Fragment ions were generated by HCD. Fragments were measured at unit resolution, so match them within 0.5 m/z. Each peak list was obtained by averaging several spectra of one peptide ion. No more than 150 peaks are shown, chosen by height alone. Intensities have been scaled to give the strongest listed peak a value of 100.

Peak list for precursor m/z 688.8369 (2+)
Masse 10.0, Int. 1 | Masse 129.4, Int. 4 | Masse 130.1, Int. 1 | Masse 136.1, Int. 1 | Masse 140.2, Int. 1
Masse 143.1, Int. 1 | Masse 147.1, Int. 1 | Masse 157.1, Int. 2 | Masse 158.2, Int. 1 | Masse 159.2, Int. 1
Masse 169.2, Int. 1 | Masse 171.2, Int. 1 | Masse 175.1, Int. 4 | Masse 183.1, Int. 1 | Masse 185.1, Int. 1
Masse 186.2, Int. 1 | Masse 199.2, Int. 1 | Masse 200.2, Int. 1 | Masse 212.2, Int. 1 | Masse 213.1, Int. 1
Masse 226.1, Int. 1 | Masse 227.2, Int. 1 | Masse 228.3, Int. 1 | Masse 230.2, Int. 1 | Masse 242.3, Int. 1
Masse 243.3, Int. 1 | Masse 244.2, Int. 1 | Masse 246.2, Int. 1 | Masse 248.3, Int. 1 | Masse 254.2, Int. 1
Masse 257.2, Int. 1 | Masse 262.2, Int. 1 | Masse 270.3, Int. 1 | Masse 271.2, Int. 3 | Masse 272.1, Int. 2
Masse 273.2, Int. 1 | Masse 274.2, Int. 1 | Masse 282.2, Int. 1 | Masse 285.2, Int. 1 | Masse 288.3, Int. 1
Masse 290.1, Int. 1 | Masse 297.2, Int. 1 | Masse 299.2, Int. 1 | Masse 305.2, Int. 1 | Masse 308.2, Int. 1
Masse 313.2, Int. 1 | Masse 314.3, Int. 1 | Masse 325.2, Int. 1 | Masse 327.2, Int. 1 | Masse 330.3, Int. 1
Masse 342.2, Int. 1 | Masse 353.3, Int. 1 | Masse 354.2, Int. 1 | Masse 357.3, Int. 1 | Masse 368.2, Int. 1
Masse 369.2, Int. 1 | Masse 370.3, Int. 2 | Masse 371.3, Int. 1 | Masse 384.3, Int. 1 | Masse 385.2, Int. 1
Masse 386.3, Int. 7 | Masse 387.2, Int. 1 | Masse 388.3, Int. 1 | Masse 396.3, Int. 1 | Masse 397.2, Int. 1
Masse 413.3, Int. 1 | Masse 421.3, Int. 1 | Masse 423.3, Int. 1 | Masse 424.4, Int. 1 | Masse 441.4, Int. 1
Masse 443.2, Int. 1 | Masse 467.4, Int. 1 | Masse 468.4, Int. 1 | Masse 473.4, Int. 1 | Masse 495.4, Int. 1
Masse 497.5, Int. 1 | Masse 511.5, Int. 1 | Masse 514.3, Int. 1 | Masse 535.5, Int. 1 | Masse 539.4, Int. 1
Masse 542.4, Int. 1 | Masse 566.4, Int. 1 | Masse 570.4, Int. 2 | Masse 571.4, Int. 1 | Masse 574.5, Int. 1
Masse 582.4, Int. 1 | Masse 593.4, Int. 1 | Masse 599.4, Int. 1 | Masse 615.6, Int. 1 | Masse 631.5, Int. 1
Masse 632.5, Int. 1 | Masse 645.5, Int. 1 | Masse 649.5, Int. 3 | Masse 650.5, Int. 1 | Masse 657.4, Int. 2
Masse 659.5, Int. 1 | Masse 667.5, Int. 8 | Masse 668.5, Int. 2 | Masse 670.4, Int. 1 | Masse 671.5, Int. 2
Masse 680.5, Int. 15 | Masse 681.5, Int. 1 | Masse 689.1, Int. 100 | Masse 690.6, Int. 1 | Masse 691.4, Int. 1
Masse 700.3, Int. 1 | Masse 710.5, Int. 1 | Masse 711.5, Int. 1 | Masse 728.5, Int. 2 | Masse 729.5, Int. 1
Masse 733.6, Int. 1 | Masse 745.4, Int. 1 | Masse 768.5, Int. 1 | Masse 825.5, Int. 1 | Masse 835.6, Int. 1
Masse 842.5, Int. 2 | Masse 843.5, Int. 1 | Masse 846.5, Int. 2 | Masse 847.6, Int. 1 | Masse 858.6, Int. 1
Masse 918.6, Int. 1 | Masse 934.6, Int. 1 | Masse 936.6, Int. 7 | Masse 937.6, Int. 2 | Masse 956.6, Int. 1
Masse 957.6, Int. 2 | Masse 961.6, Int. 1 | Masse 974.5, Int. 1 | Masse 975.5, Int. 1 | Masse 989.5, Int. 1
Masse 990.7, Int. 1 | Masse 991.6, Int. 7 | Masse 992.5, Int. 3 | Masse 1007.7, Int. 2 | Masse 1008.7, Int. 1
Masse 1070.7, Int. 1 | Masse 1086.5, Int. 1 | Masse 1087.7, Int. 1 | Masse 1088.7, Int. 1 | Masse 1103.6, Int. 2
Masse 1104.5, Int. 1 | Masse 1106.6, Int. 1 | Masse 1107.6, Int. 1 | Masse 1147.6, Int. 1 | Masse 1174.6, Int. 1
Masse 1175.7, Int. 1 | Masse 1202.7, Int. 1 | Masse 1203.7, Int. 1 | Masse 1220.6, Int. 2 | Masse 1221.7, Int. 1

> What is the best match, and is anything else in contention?
RNDGVGENFNVR, probability 99%

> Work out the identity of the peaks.
157.1  y1-H2O
175.1  y1
254.2  b2-NH3
257.2  y2-NH3
271.2  b2
274.2  y2
368.2  b3-H2O
369.2  b3-NH3
370.3  y3-H2O
386.3  b3
387.2  b3 iso1
443.2  b4
514.3  a5
535.5  y4
542.4  b5
582.4  b6-NH3
599.4  b6
649.5  y5
650.5  y5 iso1
710.5  b7-H2O
728.5  b7
729.5  b7 iso1
825.5  b8-NH3
835.6  y7
842.5  b8
843.5  b8 iso1
934.6  y8
974.5  y9-NH3
975.5  y9-NH3 iso1
989.5  b9
990.7  b9 iso1
991.6  y9
992.5  y9 iso1
1086.5  b10-NH3
1103.6  b10
1104.5  b10 iso1
1106.6  y10
1107.6  y10 iso1
1220.6  y11
1221.7  y11 iso1

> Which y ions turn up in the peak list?
y1, y2, y4, y5, y7, y8, y9, y10 and y11.

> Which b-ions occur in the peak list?
b2, b3, b4, b5, b6, b7, b8, b9 and b10.